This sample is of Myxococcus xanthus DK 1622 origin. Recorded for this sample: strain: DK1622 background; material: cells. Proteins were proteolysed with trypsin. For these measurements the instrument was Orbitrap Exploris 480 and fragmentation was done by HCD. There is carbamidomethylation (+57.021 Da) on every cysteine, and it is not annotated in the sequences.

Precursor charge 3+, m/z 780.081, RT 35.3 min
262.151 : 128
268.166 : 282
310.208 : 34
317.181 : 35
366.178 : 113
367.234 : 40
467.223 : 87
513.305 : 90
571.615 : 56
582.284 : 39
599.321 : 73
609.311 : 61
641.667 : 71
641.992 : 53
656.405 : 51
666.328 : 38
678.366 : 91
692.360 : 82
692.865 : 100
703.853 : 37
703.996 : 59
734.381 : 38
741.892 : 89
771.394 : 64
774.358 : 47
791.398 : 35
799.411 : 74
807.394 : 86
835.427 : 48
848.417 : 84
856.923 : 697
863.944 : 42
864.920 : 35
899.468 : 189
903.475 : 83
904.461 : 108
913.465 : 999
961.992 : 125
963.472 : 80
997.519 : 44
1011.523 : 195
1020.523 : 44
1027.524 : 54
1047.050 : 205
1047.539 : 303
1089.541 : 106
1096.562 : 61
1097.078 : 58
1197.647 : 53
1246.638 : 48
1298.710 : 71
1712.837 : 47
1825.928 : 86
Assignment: VHETPLNHVGLWVDDLPVAVQ, 99%
PTMs: none
Chemical formula: C107H164N28O31
Calculated mass: 2337.2117 Da
Share of listed intensity explained: 64%
Cleavages seen: 14 of 20
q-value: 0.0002
Taxon: Myxococcus xanthus
Interpreted peaks:
  268.166 internal PVA
  317.181 y3
  366.178 b3
  367.234 internal PVAV
  467.223 b4
  513.305 y5
  599.321 b11 2+
  692.360 b12 2+
  692.865 b12 2+ iso1
  741.892 b13 2+
  791.398 b7
  799.411 b14 2+
  848.417 b15-NH3 2+
  856.923 b15 2+
  904.461 b16-H2O 2+
  913.465 b16 2+
  961.992 b17 2+
  1011.523 b18 2+
  1027.524 b9
  1047.050 b19 2+
  1096.562 b20 2+
  1197.647 b11
  1712.837 b15
  1825.928 b16